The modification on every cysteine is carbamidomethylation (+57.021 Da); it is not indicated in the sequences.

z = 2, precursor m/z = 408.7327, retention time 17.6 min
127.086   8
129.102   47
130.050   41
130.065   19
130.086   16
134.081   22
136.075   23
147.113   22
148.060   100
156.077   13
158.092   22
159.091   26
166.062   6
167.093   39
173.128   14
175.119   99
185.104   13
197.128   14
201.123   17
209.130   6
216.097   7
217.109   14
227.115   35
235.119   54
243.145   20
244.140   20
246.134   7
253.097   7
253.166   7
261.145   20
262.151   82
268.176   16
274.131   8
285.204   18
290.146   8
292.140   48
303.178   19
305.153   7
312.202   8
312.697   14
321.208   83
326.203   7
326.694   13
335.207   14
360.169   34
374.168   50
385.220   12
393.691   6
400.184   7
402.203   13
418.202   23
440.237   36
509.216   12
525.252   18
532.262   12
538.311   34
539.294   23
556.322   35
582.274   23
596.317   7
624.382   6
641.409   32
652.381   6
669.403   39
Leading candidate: KRPSSLE (prob. 80%)
Observed mass: 815.451 Da
Peak annotations:
m/z 130.050: y1-18
m/z 148.060: y1
m/z 261.145: y2
m/z 268.176: b2-17
m/z 285.204: b2
m/z 326.203: b6-18^2+
m/z 326.694: b6-17^2+
m/z 335.207: b6^2+
m/z 532.262: y5
m/z 538.311: b5-18
m/z 539.294: b5-17
m/z 556.322: b5
m/z 641.409: a6
m/z 652.381: b6-17
m/z 669.403: b6

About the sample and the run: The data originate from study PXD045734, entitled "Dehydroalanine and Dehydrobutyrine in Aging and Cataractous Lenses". Source organism: Homo sapiens. The sample: material: lens fiber cells; extract: urea-insoluble fraction; lens region: outer nucleus. The proteins were cleaved with trypsin. Fragmentation by HCD; spectra measured on Q Exactive.